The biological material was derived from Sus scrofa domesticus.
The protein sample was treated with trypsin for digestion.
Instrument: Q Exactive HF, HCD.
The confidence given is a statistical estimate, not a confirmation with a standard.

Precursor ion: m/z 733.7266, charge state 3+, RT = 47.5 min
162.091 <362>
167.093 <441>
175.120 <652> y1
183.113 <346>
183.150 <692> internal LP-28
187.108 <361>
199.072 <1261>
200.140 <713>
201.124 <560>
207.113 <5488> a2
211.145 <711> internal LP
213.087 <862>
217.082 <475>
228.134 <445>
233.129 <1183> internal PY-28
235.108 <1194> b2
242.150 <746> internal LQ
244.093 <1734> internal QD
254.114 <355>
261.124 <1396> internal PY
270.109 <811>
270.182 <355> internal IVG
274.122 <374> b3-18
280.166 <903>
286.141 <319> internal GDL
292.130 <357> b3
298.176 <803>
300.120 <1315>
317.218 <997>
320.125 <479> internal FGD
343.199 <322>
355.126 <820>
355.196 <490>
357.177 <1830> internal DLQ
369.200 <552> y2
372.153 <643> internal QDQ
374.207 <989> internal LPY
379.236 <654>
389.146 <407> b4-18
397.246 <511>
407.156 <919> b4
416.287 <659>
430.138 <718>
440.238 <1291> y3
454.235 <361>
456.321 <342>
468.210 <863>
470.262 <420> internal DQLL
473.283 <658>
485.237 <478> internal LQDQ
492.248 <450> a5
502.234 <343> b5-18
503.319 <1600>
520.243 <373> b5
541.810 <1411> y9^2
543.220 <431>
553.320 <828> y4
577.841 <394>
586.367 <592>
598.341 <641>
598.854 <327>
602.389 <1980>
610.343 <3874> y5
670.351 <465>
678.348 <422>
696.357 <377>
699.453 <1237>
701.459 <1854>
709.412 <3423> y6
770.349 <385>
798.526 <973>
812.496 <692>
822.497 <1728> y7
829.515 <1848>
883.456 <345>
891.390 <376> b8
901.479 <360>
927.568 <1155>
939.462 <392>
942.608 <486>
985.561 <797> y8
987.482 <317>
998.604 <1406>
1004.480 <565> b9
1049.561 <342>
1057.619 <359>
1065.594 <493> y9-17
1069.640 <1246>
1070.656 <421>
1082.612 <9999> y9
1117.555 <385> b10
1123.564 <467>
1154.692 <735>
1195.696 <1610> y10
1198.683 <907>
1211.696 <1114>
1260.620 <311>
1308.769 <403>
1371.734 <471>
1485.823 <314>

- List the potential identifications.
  {"SFGDLQDQLLPYIVGIAH(+57.02)R": "probable, 90%"}